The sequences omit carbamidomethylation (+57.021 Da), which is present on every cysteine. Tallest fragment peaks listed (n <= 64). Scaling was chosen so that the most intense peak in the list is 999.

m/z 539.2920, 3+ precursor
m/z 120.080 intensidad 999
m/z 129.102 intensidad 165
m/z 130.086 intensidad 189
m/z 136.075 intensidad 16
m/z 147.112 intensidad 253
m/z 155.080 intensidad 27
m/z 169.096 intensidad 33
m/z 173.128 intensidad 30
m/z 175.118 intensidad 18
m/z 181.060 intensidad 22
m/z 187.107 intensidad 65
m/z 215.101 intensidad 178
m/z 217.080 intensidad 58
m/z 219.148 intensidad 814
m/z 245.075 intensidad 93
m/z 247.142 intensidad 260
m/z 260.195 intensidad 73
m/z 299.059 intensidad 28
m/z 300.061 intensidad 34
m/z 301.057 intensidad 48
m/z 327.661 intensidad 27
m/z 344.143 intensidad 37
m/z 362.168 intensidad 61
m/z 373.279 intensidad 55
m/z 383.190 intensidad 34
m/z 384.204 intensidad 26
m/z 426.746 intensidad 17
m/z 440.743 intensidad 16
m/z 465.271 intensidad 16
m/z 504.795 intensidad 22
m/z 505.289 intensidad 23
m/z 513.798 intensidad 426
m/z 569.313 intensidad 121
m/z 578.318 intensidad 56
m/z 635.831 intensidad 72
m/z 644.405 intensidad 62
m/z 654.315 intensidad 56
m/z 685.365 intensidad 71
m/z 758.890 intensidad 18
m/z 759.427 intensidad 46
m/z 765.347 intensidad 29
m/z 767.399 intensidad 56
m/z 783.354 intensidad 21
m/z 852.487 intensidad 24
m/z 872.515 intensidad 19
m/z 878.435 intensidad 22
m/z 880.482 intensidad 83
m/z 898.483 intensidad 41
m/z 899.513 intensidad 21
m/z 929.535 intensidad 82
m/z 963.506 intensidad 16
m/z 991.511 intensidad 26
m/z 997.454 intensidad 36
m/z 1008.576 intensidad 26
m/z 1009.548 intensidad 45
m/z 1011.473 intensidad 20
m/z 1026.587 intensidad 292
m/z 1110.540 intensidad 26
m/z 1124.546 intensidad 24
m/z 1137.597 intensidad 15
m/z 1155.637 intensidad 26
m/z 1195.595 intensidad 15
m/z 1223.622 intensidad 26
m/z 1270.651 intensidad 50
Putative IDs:
- VFVDEPGLDRDLLK [0.99]
Modified residues: none
Chemical formula: C73H118N18O23
Calculated mass: 1614.8617 Da
Precursor mass error: -4.7 ppm
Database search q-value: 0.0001
Species: Nitrospira moscoviensis
Observed mass: 1614.854 Da
Order not shown by the fragments: V1-F2, R10-D11
Peak annotations: 120.08 immonium F, 219.15 a2, 513.80 y9++, 1026.59 y9, 247.14 b2, 147.11 y1, 130.09 y1-NH3, 215.10 int. VD, 129.10 y1-H2O, 569.31 y10-H2O++, 245.08 int. DE, 929.54 y8, 260.20 y2, 635.83 y11++, 685.37 y12++, 187.11 int. VD-CO, 644.41 y5, 362.17 int. FVD, 217.08 int. DE-CO, 578.32 y10++, 654.32 int. PGLDRD, 373.28 y3, 1270.65 y11, 759.43 y6, 344.14 int. VDE, 383.19 int. PGLD, 155.08 int. PG, 1008.58 y9-H2O, 1155.64 y10, 505.29 y9-NH3++, 504.80 y9-H2O++, 872.52 y7, 465.27 y8++

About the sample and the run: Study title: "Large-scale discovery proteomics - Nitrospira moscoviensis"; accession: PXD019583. Organism: Nitrospira moscoviensis. The sample: run type: fraction series; strain: M-1; genome: NZ_CP011801.1; material: cells; medium: NOB mineral salts medium with nitrite; setting: membrane bioreactor, steady state; extract: soluble protein fraction, high pH reversed-phase fractionated; fraction: high pH fraction 4. Digestion enzyme: trypsin. Instrument for these spectra: Q Exactive.